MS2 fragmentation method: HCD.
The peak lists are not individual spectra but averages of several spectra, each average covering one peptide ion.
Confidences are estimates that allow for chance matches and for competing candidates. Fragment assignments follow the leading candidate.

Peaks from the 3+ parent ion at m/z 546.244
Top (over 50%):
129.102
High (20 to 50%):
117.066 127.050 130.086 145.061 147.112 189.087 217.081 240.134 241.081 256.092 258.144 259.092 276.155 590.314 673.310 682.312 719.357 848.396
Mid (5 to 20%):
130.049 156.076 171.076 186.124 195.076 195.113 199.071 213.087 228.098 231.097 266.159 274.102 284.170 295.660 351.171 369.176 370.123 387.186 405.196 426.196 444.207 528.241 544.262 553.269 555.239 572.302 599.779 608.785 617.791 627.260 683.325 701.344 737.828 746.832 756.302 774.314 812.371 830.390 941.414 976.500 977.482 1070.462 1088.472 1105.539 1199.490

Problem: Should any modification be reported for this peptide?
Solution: Negative.

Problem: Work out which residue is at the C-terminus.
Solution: K (lysine).

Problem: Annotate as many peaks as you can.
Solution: 147.11 y1, 276.16 y2, 405.20 y3, 590.31 y5, 295.66 y5(2+), 719.36 y6, 848.40 y7, 976.50 y8, 1105.54 y9, 553.27 y9(2+), 617.79 y10(2+), 682.31 y11(2+), 746.83 y12(2+), 145.06 b2, 274.10 b3, 129.10 y1-H2O, 130.09 y1-NH3, 258.14 y2-H2O, 387.19 y3-H2O, 572.30 y5-H2O, 701.34 y6-H2O, 830.39 y7-H2O, 544.26 y9-H2O(2+), 608.79 y10-H2O(2+), 673.31 y11-H2O(2+), 737.83 y12-H2O(2+), 127.05 b2-H2O, 256.09 b3-H2O, 117.07 a2, 186.12 GK internal, 189.09 SE-CO internal, 199.07 SE-H2O internal, 217.08 SE internal, 231.10 EE-CO internal, 241.08 EE-H2O internal, 259.09 EE internal, 444.21 KEEG internal

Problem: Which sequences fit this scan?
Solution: GSEEEEKEEGKEEK
Posterior probability: 99%